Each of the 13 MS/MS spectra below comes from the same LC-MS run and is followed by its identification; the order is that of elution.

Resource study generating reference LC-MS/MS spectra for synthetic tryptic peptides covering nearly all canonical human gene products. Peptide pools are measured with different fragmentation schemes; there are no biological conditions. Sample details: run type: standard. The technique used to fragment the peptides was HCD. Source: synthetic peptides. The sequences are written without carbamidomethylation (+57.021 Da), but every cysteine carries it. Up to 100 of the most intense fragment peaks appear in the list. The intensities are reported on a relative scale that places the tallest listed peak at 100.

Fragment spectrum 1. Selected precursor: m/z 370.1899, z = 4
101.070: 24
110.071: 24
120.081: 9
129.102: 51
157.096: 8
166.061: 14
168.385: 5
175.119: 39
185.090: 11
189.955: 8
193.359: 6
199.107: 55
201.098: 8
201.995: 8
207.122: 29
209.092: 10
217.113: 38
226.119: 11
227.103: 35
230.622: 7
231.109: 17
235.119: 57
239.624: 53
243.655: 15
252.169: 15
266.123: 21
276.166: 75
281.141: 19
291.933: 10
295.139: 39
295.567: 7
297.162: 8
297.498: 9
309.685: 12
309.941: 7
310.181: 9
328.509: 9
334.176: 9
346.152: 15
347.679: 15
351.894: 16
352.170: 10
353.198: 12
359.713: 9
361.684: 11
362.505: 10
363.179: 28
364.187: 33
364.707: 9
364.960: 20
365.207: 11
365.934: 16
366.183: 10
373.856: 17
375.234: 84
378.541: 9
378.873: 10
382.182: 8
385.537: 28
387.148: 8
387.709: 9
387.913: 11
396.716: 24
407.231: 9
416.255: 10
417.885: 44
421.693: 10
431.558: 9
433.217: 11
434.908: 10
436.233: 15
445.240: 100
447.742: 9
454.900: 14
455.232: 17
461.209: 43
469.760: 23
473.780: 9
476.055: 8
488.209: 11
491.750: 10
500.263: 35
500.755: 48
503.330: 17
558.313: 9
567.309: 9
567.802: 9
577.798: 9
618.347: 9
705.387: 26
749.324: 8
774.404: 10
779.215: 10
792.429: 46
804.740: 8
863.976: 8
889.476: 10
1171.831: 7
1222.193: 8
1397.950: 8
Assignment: PEPHQPSSDKVTR, 0.99
Matched peaks:
- 101.070: imm. Q
- 110.071: imm. H
- 157.096: internal-PS-28
- 175.119: y1
- 185.090: internal-PS
- 199.107: a2
- 207.122: internal-PH-28
- 209.092: b2-18
- 226.119: internal-QP
- 227.103: b2
- 231.109: b4^2
- 235.119: internal-PH
- 243.655: y4-17^2
- 252.169: y4^2
- 266.123: internal-HQ
- 276.166: y2
- 295.139: b5^2
- 297.162: y8^3
- 309.685: y5^2
- 353.198: y6^2
- 363.179: internal-PHQ
- 365.934: p-17^4
- 366.183: p-17^4 13C
- 375.234: y3
- 385.537: y10^3
- 387.148: internal-PSSD
- 387.709: y7-18^2
- 396.716: y7^2
- 417.885: y11^3
- 421.693: b8-18^2
- 433.217: a4
- 436.233: y8-18^2
- 445.240: y8^2
- 461.209: b4
- 488.209: b9^2
- 500.263: y9-18^2
- 500.755: y9-17^2
- 503.330: y4
- 577.798: y10^2
- 705.387: y6
- 774.404: y7-18
- 792.429: y7
- 889.476: y8

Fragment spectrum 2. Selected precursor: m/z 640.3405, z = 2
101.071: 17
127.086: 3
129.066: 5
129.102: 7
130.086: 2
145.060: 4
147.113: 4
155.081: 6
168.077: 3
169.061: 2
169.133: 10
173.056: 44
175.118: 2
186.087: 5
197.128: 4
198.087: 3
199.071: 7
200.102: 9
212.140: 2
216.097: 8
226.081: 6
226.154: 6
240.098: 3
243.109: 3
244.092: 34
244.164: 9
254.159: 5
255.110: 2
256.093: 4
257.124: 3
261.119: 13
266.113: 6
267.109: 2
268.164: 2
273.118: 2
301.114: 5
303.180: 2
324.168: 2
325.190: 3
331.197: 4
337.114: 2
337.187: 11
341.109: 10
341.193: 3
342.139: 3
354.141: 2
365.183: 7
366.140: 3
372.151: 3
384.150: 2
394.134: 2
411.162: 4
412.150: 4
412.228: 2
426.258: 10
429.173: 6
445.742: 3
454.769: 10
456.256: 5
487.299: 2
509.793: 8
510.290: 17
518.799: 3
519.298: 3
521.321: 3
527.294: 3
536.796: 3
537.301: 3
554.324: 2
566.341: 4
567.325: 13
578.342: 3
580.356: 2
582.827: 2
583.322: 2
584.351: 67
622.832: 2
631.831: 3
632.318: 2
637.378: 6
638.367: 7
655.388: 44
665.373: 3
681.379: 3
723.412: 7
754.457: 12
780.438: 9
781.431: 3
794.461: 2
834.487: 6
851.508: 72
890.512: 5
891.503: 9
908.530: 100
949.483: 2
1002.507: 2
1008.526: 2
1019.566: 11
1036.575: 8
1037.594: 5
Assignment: DGAQGPVAPRSPK, 0.99
Matched peaks:
- 101.071: imm. Q
- 127.086: internal-GP-28
- 129.066: internal-GA
- 129.102: y1-18
- 130.086: y1-17
- 145.060: a2
- 147.113: y1
- 155.081: internal-GP
- 169.133: internal-PV-28
- 173.056: b2
- 186.087: internal-QG
- 197.128: internal-PV
- 200.102: internal-AQ
- 216.097: a3
- 226.081: b3-18
- 226.154: y2-18
- 244.092: b3
- 244.164: y2
- 254.159: internal-PR
- 257.124: internal-GAQ
- 268.164: internal-PVA
- 325.190: internal-GPVA
- 331.197: y3
- 341.193: internal-PRS
- 354.141: b4-18
- 372.151: b4
- 411.162: b5-18
- 412.150: b5-17
- 412.228: internal-APRS
- 426.258: y8^2
- 429.173: b5
- 454.769: y9^2
- 487.299: y4
- 509.793: y10-18^2
- 510.290: y10-17^2
- 518.799: y10^2
- 519.298: y10^2 13C
- 521.321: internal-PVAPR
- 566.341: y5-18
- 567.325: y5-17
- 582.827: y12^2
- 584.351: y5
- 631.831: p-17^2
- 637.378: y6-18
- 638.367: y6-17
- 655.388: y6
- 754.457: y7
- 834.487: y8-17
- 851.508: y8
- 890.512: y9-18
- 891.503: y9-17
- 908.530: y9
- 949.483: b10
- 1019.566: y10-17

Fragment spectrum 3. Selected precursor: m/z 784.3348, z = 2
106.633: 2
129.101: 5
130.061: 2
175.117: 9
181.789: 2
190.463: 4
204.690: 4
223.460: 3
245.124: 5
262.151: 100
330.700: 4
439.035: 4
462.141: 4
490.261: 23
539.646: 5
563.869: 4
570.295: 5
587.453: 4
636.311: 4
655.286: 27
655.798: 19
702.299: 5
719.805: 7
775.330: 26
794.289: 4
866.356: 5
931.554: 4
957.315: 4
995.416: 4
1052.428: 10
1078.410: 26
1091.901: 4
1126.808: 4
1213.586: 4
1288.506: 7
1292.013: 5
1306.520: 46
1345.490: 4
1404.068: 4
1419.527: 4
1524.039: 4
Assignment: EETRGECTDLDSR, 0.99
Matched peaks:
- 175.117: y1
- 245.124: y2-17
- 262.151: y2
- 490.261: y4
- 655.286: y11^2
- 702.299: b6
- 719.805: y12^2
- 775.330: p-18^2
- 866.356: y7
- 995.416: y8
- 1052.428: y9
- 1078.410: b9
- 1288.506: b11-18
- 1306.520: b11

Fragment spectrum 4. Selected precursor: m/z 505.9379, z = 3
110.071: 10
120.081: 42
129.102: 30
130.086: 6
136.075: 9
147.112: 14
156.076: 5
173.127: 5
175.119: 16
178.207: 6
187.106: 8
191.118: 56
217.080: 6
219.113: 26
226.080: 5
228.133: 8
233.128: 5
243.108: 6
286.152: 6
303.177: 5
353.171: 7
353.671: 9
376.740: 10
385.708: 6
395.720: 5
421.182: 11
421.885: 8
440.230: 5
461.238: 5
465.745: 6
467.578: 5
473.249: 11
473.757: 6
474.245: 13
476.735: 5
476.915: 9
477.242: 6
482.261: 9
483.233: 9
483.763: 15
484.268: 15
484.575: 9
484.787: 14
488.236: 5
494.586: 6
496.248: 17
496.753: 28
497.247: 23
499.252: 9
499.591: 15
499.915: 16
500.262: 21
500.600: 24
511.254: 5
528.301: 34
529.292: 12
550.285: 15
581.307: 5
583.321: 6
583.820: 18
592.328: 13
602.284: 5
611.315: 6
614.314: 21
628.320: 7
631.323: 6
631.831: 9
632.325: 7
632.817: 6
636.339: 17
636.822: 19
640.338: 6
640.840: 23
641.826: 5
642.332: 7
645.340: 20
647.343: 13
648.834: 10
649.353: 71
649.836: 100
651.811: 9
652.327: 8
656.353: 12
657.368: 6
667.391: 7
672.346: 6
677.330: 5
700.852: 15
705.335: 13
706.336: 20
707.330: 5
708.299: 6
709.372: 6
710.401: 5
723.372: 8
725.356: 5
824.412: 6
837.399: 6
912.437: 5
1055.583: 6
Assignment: AFNQSSTLNLHKR, 0.99
Matched peaks:
- 110.071: imm. H
- 120.081: imm. F
- 175.119: y1
- 191.118: a2
- 219.113: b2
- 482.261: y12^3
- 484.787: y8^2
- 500.262: p-17^3
- 500.600: p-17^3 13C
- 528.301: y9^2
- 583.321: y10-18^2
- 583.820: y10-17^2
- 592.328: y10^2
- 640.338: y11-18^2
- 640.840: y11-17^2
- 649.353: y11^2
- 667.391: y5
- 1055.583: y9

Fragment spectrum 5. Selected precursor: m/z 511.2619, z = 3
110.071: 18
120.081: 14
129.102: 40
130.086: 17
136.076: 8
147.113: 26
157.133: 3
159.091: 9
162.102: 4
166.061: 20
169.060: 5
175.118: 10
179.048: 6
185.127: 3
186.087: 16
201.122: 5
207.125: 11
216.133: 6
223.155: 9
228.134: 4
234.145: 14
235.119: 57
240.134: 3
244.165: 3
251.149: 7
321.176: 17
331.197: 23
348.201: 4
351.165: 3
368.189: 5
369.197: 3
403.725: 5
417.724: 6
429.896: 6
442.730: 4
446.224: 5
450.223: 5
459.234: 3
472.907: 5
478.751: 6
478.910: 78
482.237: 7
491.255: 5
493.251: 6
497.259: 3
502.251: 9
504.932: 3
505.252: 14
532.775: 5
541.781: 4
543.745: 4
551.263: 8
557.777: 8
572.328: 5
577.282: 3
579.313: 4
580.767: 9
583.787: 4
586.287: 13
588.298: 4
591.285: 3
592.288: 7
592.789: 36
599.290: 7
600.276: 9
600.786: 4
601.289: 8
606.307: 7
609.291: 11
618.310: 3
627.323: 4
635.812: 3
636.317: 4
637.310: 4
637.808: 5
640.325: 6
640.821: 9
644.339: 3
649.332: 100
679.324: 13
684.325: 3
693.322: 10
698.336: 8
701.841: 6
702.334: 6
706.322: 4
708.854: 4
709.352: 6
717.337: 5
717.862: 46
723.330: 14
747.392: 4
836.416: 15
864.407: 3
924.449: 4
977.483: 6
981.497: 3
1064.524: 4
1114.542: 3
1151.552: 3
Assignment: PHIARCVFTESSK, 0.99
Matched peaks:
- 110.071: imm. H
- 120.081: imm. F
- 129.102: y1-18
- 130.086: y1-17
- 147.113: y1
- 157.133: internal-IA-28
- 185.127: internal-IA
- 207.125: a2
- 216.133: y2-18
- 223.155: internal-HI-28
- 234.145: y2
- 235.119: b2
- 251.149: internal-HI
- 321.176: y3
- 348.201: b3
- 368.189: b6^2
- 417.724: b7^2
- 450.223: y4
- 478.910: y12^3
- 491.255: b8^2
- 505.252: p-18^3
- 532.775: b9-18^2
- 541.781: b9^2
- 551.263: y5
- 583.787: y10-18^2
- 592.789: y10^2
- 606.307: b10^2
- 640.325: y11-18^2
- 640.821: b11-18^2
- 649.332: y11^2
- 684.325: b12-18^2
- 698.336: y6
- 708.854: y12-18^2
- 709.352: y12-17^2
- 717.862: y12^2
- 981.497: b8

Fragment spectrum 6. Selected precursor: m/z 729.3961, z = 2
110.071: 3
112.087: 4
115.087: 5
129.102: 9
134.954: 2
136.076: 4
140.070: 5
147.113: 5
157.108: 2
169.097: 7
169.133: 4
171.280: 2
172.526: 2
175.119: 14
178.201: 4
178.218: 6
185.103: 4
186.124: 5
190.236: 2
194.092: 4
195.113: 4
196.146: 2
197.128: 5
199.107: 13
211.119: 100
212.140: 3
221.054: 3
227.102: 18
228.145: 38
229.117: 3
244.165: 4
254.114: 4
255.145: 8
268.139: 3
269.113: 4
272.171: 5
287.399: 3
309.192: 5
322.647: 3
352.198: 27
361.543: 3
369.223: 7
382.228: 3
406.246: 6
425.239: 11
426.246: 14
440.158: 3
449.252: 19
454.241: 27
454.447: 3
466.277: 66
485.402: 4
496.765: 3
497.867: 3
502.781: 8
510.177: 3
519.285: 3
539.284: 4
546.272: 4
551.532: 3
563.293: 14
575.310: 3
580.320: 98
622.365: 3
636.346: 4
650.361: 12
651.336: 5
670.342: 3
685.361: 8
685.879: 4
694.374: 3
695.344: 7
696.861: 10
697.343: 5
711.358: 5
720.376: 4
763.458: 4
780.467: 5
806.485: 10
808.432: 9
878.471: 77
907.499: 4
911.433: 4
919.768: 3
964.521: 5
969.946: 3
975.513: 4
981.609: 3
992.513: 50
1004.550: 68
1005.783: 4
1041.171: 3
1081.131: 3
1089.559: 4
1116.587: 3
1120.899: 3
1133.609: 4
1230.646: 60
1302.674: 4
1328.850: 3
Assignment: ARPEPVLDNPPPR, 0.99
Matched peaks:
- 112.087: imm. R-17
- 157.108: y1-18
- 169.133: internal-PV-28
- 175.119: y1
- 195.113: internal-PP
- 197.128: internal-PV
- 199.107: internal-PE-28
- 211.119: b2-17
- 227.102: internal-PE
- 228.145: b2
- 229.117: internal-LD
- 255.145: y2-17
- 272.171: y2
- 352.198: y3-17
- 369.223: y3
- 382.228: b7^2
- 425.239: internal-PVLD
- 426.246: a4
- 449.252: y4-17
- 454.241: b4
- 466.277: y4
- 496.765: b9^2
- 502.781: y9^2
- 539.284: internal-PVLDN
- 563.293: y5-17
- 580.320: y5
- 622.365: a6
- 650.361: b6
- 651.336: internal-PEPVLD
- 685.361: y12-17^2
- 695.344: y6
- 808.432: y7
- 878.471: b8
- 907.499: y8
- 964.521: a9
- 992.513: b9
- 1004.550: y9
- 1089.559: b10
- 1230.646: y11

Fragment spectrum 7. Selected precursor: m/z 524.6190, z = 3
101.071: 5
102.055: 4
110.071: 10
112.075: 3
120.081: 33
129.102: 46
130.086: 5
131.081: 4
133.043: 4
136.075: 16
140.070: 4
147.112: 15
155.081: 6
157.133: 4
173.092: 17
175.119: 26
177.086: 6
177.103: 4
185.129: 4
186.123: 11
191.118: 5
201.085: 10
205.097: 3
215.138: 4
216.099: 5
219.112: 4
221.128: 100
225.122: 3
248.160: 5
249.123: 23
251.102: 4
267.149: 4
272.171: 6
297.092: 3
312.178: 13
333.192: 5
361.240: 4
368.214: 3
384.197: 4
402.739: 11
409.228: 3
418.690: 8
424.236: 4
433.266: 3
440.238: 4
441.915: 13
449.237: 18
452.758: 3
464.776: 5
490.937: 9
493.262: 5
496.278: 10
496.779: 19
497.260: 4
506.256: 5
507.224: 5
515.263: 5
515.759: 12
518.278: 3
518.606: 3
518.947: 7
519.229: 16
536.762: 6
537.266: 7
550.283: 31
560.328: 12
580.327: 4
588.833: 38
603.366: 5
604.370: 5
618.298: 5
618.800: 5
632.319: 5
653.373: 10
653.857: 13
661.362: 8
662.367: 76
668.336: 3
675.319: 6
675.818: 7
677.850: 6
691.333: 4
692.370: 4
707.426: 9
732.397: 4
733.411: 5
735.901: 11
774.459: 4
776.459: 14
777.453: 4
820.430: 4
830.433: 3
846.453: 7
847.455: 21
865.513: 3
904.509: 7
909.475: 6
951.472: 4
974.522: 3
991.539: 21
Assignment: TFFGKSQLLTHHR, 0.99
Matched peaks:
- 101.071: imm. Q
- 110.071: imm. H
- 120.081: imm. F
- 175.119: y1
- 177.103: internal-FG-28
- 186.123: internal-GK
- 205.097: internal-FG
- 215.138: internal-LT
- 216.099: internal-SQ
- 221.128: a2
- 225.122: y3^2
- 249.123: b2
- 312.178: y2
- 333.192: internal-FGK
- 441.915: y11^3
- 449.237: y3
- 452.758: y7^2
- 490.937: y12^3
- 496.278: y8^2
- 518.947: p-17^3
- 550.283: y4
- 560.328: y9^2
- 580.327: y10-17^2
- 588.833: y10^2
- 653.857: y11-17^2
- 662.367: y11^2
- 668.336: b6
- 735.901: y12^2
- 776.459: y6
- 904.509: y7
- 909.475: b8
- 974.522: y8-17
- 991.539: y8

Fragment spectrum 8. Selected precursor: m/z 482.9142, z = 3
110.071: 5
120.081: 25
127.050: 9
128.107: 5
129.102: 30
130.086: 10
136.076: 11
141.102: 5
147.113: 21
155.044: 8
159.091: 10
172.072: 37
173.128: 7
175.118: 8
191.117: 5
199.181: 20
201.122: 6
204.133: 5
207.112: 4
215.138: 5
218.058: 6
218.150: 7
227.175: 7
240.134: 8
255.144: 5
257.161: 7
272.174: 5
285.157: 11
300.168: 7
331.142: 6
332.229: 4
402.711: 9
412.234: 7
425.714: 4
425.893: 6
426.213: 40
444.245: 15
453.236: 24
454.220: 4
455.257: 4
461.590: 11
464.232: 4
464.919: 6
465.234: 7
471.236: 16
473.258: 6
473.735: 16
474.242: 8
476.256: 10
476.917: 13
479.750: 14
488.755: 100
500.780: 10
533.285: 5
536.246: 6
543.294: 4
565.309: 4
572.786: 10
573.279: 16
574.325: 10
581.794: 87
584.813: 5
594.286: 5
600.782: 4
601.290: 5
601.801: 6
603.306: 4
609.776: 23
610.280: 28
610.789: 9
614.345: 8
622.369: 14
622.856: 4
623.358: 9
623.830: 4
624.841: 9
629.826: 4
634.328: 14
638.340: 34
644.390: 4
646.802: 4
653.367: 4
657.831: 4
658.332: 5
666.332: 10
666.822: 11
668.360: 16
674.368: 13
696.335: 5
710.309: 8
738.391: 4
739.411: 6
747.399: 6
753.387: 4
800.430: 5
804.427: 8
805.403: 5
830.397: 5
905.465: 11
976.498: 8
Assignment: GNLWATGHFMGKK, 0.99
Matched peaks:
- 110.071: imm. H
- 120.081: imm. F
- 129.102: y1-18
- 130.086: y1-17
- 147.113: y1
- 155.044: b2-17
- 159.091: imm. W
- 172.072: b2
- 257.161: a3
- 272.174: internal-LW-28
- 285.157: b3
- 300.168: internal-LW
- 332.229: y3
- 402.711: y7^2
- 425.893: y11^3
- 453.236: y8^2
- 464.232: internal-FMGK
- 471.236: b4
- 476.917: p-18^3
- 479.750: y9-18^2
- 488.755: y9^2
- 572.786: y10-18^2
- 573.279: y10-17^2
- 581.794: y10^2
- 629.826: y11-17^2
- 638.340: y11^2
- 747.399: y6
- 804.427: y7
- 905.465: y8
- 976.498: y9

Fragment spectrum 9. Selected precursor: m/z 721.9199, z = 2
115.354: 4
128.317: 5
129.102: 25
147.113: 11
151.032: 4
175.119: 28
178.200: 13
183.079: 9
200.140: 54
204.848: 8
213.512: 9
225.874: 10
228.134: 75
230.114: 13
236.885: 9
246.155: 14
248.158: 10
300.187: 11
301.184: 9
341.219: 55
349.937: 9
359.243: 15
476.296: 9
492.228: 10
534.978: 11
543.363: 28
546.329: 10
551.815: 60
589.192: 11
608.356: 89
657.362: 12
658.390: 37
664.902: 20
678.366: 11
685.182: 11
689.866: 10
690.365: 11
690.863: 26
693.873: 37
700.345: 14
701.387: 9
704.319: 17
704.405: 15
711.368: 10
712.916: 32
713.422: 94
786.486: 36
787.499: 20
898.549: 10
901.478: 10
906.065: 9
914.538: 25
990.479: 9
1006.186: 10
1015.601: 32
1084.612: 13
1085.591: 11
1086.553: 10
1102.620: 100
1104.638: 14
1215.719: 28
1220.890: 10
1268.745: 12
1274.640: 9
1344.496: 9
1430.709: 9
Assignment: NLLSTQKDAILAR, 0.99
Matched peaks:
- 175.119: y1
- 200.140: a2
- 228.134: b2
- 230.114: internal-TQ
- 246.155: y2
- 341.219: b3
- 359.243: y3
- 543.363: y5
- 551.815: y10^2
- 608.356: y11^2
- 657.362: b6
- 658.390: y6
- 664.902: y12^2
- 712.916: p-18^2
- 786.486: y7
- 914.538: y8
- 1015.601: y9
- 1084.612: b10
- 1085.591: y10-17
- 1102.620: y10
- 1215.719: y11
- 1268.745: b12

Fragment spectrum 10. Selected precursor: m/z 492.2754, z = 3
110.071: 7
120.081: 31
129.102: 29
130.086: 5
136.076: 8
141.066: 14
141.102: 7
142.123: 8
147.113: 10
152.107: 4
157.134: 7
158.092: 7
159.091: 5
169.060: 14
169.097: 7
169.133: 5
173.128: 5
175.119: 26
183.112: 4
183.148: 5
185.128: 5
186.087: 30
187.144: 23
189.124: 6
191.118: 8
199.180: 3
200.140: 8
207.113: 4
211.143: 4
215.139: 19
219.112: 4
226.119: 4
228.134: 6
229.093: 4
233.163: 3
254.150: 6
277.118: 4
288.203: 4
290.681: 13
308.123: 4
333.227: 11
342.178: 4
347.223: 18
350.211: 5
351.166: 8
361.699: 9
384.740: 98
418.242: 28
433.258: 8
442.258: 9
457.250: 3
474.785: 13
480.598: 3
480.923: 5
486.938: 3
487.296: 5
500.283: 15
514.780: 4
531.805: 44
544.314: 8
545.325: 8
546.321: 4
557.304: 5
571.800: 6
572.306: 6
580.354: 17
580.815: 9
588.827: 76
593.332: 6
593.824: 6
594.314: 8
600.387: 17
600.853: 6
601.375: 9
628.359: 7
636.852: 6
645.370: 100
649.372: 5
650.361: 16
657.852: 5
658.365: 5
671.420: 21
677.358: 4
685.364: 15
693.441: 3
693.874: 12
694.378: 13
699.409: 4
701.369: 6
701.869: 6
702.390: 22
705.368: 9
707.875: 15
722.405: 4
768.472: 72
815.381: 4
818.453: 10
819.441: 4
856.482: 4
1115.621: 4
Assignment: ANLNNIIYRVER, 0.99
Matched peaks:
- 136.076: imm. Y
- 158.092: a2
- 169.060: b2-17
- 175.119: y1
- 186.087: b2
- 342.178: internal-NLN
- 361.699: y5^2
- 418.242: y6^2
- 433.258: internal-IYR
- 474.785: y7^2
- 531.805: y8^2
- 588.827: y9^2
- 636.852: y10-17^2
- 645.370: y10^2
- 693.874: y11-17^2
- 694.378: y11-17^2 13C
- 702.390: y11^2
- 705.368: y5-17
- 818.453: y6-17

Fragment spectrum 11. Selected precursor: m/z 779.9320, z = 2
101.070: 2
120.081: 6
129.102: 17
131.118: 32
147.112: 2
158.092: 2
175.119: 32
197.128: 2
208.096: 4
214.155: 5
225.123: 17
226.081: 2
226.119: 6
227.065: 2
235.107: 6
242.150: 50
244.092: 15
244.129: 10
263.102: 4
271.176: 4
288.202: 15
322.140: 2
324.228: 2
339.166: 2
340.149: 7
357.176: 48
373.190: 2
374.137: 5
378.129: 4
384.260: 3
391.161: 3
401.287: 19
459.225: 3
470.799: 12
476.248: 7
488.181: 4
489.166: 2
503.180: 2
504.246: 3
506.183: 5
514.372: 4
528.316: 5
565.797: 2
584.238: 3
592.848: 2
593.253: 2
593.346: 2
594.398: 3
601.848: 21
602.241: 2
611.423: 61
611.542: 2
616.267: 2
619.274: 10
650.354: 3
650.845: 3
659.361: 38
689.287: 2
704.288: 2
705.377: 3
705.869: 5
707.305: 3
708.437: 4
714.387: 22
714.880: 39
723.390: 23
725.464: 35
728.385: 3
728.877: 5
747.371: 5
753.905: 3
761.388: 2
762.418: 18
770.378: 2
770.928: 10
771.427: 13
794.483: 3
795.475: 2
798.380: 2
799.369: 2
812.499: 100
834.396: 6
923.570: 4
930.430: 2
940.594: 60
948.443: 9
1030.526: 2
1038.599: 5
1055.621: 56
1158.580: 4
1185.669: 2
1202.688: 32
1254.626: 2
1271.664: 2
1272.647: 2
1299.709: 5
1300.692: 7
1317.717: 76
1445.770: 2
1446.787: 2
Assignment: LQDFDKSNPILLR, 0.99
Matched peaks:
- 101.070: imm. Q
- 120.081: imm. F
- 158.092: y1-17
- 175.119: y1
- 214.155: a2
- 225.123: b2-17
- 235.107: internal-DF-28
- 242.150: b2
- 244.092: internal-QD
- 244.129: internal-DK
- 263.102: internal-DF
- 271.176: y2-17
- 288.202: y2
- 324.228: internal-PIL
- 339.166: b3-18
- 340.149: b3-17
- 357.176: b3
- 378.129: internal-DFD
- 384.260: y3-17
- 391.161: internal-QDF
- 401.287: y3
- 470.799: y8^2
- 476.248: a4
- 504.246: b4
- 514.372: y4
- 528.316: y9^2
- 592.848: y10-18^2
- 593.346: y10-18^2 13C
- 594.398: y5-17
- 601.848: y10^2
- 602.241: b5-17
- 611.423: y5
- 619.274: b5
- 650.354: y11-18^2
- 650.845: y11-17^2
- 659.361: y11^2
- 708.437: y6-17
- 714.387: y12-18^2
- 714.880: y12-17^2
- 723.390: y12^2
- 725.464: y6
- 747.371: b6
- 770.928: p-18^2
- 771.427: p-17^2
- 794.483: y7-18
- 795.475: y7-17
- 812.499: y7
- 834.396: b7
- 923.570: y8-17
- 930.430: b8-18
- 940.594: y8
- 948.443: b8
- 1038.599: y9-17
- 1055.621: y9
- 1158.580: b10
- 1185.669: y10-17
- 1202.688: y10
- 1254.626: b11-17
- 1271.664: b11
- 1299.709: y11-18
- 1300.692: y11-17
- 1317.717: y11
- 1445.770: y12

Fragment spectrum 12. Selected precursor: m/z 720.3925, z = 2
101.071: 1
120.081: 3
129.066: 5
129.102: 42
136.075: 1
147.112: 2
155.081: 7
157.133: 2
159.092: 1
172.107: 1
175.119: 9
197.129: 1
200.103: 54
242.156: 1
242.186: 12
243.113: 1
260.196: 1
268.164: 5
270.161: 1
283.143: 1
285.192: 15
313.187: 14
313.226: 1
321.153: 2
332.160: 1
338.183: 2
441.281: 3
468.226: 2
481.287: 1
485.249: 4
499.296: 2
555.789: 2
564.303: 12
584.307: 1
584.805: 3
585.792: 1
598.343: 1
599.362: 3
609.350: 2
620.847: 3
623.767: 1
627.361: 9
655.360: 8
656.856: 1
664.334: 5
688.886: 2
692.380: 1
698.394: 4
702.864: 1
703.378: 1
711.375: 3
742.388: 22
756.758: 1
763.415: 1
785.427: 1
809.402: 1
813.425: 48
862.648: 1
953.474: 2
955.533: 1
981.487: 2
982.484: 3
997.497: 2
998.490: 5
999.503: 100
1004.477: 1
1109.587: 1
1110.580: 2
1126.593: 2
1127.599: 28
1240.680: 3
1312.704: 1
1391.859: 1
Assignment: GAALKWASGIFYR, 0.99
Matched peaks:
- 101.071: a2
- 120.081: imm. F
- 129.066: b2
- 136.075: imm. Y
- 159.092: imm. W
- 172.107: a3
- 175.119: y1
- 200.103: b3
- 242.186: internal-LK
- 285.192: a4
- 313.187: b4
- 313.226: internal-ALK
- 321.153: y2-17
- 338.183: y2
- 441.281: b5
- 468.226: y3-17
- 485.249: y3
- 555.789: y9-17^2
- 564.303: y9^2
- 599.362: a6
- 609.350: b6-18
- 620.847: y10^2
- 627.361: b6
- 655.360: y5
- 698.394: b7
- 742.388: y6
- 785.427: b8
- 813.425: y7
- 955.533: b10
- 981.487: y8-18
- 982.484: y8-17
- 999.503: y8
- 1109.587: y9-18
- 1110.580: y9-17
- 1127.599: y9
- 1240.680: y10

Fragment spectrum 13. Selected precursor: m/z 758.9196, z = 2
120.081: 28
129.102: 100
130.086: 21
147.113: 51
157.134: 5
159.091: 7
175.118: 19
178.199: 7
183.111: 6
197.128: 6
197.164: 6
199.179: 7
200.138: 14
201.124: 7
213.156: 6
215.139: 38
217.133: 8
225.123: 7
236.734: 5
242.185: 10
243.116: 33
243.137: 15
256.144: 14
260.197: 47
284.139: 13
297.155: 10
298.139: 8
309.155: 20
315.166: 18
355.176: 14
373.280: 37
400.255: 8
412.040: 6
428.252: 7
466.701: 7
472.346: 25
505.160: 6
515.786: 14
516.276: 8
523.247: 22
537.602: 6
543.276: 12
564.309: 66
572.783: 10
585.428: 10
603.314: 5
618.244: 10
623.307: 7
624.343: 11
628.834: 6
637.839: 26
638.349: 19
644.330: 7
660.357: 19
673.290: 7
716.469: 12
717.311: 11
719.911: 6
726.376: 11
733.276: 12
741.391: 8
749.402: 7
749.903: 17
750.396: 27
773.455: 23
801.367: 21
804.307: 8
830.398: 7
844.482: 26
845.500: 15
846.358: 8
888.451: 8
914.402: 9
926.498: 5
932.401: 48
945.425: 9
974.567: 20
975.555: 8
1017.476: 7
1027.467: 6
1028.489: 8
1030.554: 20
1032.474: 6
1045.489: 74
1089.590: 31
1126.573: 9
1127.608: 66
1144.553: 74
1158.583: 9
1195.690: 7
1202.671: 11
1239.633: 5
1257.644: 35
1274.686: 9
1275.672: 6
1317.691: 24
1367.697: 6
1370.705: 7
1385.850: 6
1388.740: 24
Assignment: KADLDEEMIVLLK, 0.99
Matched peaks:
- 129.102: y1-18
- 130.086: y1-17
- 147.113: y1
- 183.111: b2-17
- 200.138: b2
- 242.185: y2-18
- 260.197: y2
- 297.155: b3-18
- 298.139: b3-17
- 315.166: b3
- 373.280: y3
- 400.255: a4
- 428.252: b4
- 466.701: b8^2
- 472.346: y4
- 505.160: internal-DEEM
- 523.247: b9^2
- 543.276: b5
- 572.783: b10^2
- 585.428: y5
- 716.469: y6
- 749.903: p-18^2
- 750.396: p-17^2
- 801.367: b7
- 845.500: y7
- 914.402: b8-18
- 932.401: b8
- 974.567: y8
- 1027.467: b9-18
- 1045.489: b9
- 1089.590: y9
- 1144.553: b10
- 1202.671: y10
- 1239.633: b11-18
- 1257.644: b11
- 1317.691: y11
- 1370.705: b12
- 1388.740: y12